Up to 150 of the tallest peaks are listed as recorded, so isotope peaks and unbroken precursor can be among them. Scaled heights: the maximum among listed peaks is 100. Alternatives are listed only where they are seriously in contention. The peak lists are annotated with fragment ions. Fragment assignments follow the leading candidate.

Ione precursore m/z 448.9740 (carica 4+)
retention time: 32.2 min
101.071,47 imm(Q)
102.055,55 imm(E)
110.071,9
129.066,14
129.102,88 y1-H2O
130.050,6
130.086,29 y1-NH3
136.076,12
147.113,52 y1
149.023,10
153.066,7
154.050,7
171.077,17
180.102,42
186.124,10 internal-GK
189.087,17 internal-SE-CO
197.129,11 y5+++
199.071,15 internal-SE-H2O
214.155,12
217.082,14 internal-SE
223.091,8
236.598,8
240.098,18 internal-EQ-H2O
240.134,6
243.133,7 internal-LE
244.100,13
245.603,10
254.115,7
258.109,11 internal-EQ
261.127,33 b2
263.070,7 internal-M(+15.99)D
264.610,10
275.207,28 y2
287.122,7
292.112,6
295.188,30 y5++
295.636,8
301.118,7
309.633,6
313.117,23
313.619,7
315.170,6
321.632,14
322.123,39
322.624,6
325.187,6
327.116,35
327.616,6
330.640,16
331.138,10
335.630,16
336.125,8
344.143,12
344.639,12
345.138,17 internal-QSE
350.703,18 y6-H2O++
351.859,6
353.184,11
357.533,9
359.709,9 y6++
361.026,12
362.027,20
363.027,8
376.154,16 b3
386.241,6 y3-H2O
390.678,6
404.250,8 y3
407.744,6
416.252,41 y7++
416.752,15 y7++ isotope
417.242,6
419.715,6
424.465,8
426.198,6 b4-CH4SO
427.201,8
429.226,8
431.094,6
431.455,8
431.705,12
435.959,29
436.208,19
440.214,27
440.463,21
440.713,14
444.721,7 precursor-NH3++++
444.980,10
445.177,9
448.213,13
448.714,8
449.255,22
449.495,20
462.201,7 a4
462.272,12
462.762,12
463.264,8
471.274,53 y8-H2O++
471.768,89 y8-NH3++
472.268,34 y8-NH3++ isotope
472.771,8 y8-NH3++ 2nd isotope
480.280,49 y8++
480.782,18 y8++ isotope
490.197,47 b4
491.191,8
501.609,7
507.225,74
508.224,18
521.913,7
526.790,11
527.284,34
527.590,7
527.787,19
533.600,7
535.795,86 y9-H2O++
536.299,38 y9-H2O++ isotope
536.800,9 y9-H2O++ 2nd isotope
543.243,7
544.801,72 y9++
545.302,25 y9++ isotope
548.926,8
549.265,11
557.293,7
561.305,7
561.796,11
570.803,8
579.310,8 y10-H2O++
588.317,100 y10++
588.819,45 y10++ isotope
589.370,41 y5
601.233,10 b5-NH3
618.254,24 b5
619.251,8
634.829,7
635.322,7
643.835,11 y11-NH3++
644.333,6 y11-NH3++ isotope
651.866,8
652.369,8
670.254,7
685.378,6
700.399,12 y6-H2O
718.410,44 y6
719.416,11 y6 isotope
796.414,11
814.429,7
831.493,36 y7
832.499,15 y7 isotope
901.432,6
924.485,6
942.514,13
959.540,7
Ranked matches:
#1 IM(+15.99)DNQSEQLEGKEKK (99%)
Formula: C73H125N21O29S
Precursor error: -0.2 ppm
Share of listed intensity explained: 57%
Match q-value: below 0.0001
Order taken from the database: I1-M2, G11-K12

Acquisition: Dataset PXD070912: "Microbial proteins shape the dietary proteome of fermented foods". Sample details: material: tempeh; extract: SDS lysate, S-Trap tryptic peptides. Cleaved with trypsin. Fragmentation by HCD; spectra measured on Orbitrap Exploris 480.